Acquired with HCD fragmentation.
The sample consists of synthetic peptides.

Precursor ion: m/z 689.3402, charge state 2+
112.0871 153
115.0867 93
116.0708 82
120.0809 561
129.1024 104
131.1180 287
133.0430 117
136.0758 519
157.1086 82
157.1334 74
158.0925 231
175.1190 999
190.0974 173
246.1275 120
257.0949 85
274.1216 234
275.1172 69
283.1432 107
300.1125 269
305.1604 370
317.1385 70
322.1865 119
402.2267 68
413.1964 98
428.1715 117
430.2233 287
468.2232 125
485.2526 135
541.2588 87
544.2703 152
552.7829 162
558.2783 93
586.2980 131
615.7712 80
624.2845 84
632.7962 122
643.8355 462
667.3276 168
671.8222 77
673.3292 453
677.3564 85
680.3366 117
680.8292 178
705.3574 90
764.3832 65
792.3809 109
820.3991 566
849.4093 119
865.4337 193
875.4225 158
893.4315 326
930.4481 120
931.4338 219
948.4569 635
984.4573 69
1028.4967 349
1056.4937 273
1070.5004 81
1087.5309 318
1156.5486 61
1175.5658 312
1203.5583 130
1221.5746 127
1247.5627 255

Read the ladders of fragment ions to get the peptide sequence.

The precursor ion (m/z 689.3402, charge 2+) has a neutral mass of 1376.666 Da.

From the C-terminus, the y series, with water plus one proton (19.018) as its origin:
y1 175.1190: +156.1012 = R
y2 322.1865: +147.0675 = F
y3 485.2526: +163.0661 = Y
y4 586.2980: +101.0454 = T
y5 673.3292: +87.0312 = S
y6 820.3991: +147.0699 = F
y7 948.4569: +128.0578 = Q
Mass difference, last y ion to MH+: 429.22 = an unread stretch

Beginning at a proton (1.007), read the b ions from the N-terminus:
b2 274.1216: +273.1143 = a gap that could be C(+57.02) + L/I, or S + W
b3 430.2233: +156.1017 = R
b4 558.2783: +128.0550 = Q
b6 792.3809: +234.1026 = a gap that could be A + Y, or F + S, or H + P
b7 893.4315: +101.0506 = T
b8 1056.4937: +163.0622 = Y
b9 1203.5583: +147.0646 = F
Spacing between the final b ion and MH+ minus water: 156.10 = R

What the steps support is [gap 273.1143]RQFSTYFR; they leave the rest open.

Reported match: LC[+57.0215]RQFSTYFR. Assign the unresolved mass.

LC[+57.0215] weighs 273.115, for the gap of 273.1143.
Whole peptide: calculated 1376.666 Da, measured 1376.666.

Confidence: firm
Peak labels: 175.12 -> y1 | 948.46 -> y7 | 820.40 -> y6 | 120.08 -> imm F | 136.08 -> imm Y | 673.33 -> y5 | 305.16 -> y2-NH3 | 1028.50 -> a8 | 893.43 -> b7 | 1087.53 -> y8-NH3 | 1175.57 -> a9 | 430.22 -> b3 | 1056.49 -> b8 | 1247.56 -> y9-NH3 | 274.12 -> b2 | 158.09 -> y1-NH3 | 931.43 -> y7-NH3 | 865.43 -> a7 | 680.83 -> prec-NH3 2+ | 552.78 -> y8 2+ | 875.42 -> b7-H2O | 112.09 -> imm R-NH3 | 544.27 -> y8-NH3 2+ | 485.25 -> y3 | 586.30 -> y4 | 1203.56 -> b9 | 468.22 -> y3-NH3 | 632.80 -> y9 2+ | 930.45 -> y7-H2O | 246.13 -> a2 | 322.19 -> y2 | 680.34 -> prec-H2O 2+ | 133.04 -> imm C(cam) | 792.38 -> b6 | 413.20 -> b3-NH3 | 558.28 -> b4 | 541.26 -> b4-NH3 | 624.28 -> y9-NH3 2+ | 157.11 -> y1-H2O | 317.14 -> internal C[+57.0215]R | 402.23 -> a3 | 764.38 -> a6